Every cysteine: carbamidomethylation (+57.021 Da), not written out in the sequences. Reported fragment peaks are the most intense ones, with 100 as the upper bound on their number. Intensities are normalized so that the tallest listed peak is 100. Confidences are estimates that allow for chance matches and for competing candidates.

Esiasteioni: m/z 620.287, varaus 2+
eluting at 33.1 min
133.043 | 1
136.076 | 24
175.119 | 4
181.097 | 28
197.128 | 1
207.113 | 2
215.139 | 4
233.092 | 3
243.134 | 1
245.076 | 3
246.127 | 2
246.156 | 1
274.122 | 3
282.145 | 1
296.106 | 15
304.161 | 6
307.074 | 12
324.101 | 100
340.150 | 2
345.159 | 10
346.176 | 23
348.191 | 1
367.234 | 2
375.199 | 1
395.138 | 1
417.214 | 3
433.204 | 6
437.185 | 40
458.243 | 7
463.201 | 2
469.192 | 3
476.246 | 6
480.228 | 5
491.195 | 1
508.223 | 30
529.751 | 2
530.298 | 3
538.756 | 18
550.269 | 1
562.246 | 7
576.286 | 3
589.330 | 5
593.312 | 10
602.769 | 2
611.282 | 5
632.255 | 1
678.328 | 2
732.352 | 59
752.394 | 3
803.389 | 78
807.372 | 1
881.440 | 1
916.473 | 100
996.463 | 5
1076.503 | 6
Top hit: YCLALGEEER
Probability: 0.99
Elemental formula: C52H82N14O19S
Order taken from the database: L5-G6
Marked peaks:
133.043  immonium C(cam)
136.076  immonium Y
175.119  y1+
246.127  internal-CL-CO
274.122  internal-CL
296.106  a2+
304.161  y2+
324.101  b2+
345.159  internal-CLA
433.204  y3+
437.185  b3+
458.243  internal-CLAL
480.228  a4+
508.223  b4+
529.751  y9-H2O++
538.756  y9++
562.246  y4+
611.282  precursor-H2O++
678.328  b6+
732.352  y6+
803.389  y7+
807.372  b7+
916.473  y8+
1076.503  y9+

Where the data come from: The sample: run type: standard. The spectra were recorded with HCD fragmentation. The sample consists of synthetic peptides.